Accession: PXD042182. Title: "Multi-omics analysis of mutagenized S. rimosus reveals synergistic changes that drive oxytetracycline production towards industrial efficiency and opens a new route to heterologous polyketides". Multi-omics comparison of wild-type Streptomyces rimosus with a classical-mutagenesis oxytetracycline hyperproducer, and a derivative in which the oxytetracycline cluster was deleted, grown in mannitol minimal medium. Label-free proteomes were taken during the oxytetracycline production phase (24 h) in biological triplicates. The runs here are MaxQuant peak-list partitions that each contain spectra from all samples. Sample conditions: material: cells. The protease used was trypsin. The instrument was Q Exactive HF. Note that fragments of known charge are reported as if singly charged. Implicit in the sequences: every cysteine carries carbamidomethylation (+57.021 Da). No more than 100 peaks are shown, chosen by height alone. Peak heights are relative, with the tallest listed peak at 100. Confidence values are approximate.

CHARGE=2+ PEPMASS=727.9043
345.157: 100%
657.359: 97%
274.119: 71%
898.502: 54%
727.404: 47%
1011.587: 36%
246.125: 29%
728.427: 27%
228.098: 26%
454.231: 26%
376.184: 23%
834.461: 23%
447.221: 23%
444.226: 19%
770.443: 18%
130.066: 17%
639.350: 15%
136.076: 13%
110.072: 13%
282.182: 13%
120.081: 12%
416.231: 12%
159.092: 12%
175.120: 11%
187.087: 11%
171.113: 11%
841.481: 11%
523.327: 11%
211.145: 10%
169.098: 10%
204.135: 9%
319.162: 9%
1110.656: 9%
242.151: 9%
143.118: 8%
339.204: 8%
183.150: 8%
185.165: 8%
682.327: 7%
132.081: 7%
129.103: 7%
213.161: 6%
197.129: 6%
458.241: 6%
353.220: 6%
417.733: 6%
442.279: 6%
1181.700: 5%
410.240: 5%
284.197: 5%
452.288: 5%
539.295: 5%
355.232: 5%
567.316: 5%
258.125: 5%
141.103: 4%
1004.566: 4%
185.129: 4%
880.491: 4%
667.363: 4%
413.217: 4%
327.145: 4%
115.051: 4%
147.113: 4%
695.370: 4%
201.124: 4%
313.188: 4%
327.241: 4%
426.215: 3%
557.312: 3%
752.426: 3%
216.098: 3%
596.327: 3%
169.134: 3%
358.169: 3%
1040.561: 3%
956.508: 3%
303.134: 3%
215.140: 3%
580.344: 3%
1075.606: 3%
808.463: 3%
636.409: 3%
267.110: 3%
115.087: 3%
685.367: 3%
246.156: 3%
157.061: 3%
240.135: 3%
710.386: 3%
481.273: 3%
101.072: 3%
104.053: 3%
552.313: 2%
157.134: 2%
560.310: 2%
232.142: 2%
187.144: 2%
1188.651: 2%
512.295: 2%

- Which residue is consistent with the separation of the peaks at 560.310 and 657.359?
  A residue mass of 97.053, that of proline (P), matches the observed gap of 97.049.

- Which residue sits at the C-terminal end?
  Lysine, K.

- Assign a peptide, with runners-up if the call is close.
  SWAVLGALPLAGN(+0.98)GK - almost certain

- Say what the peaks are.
  129.103 y(1)-H2O+, 143.118 internal-AV-CO, 147.113 y(1)+, 157.134 internal-AL-CO, 159.092 Imm-W, 171.113 internal-AV, 183.150 internal-LP-CO, 185.129 internal-AL, 185.165 internal-VL-CO, 204.135 y(2)+, 211.145 internal-LP, 213.161 internal-VL, 242.151 internal-LGA, 246.125 a(2)+, 258.125 internal-WA, 274.119 b(2)+, 282.182 internal-ALP, 284.197 internal-AVL, 319.162 y(3)+, 327.145 b(3)-H2O+, 339.204 internal-GALP, 345.157 b(3)+, 355.232 internal-LGAL, 376.184 y(4)+, 416.231 a(4)+, 426.215 b(4)-H2O+, 444.226 b(4)+, 447.221 y(5)+, 454.231 internal-PLAGN(+0.98), 539.295 b(5)-H2O+, 557.312 b(5)+, 560.310 y(6)+, 596.327 b(6)-H2O+, 657.359 y(7)+, 667.363 b(7)-H2O+, 685.367 b(7)+, 770.443 y(8)+, 841.481 y(9)+, 898.502 y(10)+, 1011.587 y(11)+, 1110.656 y(12)+, 1181.700 y(13)+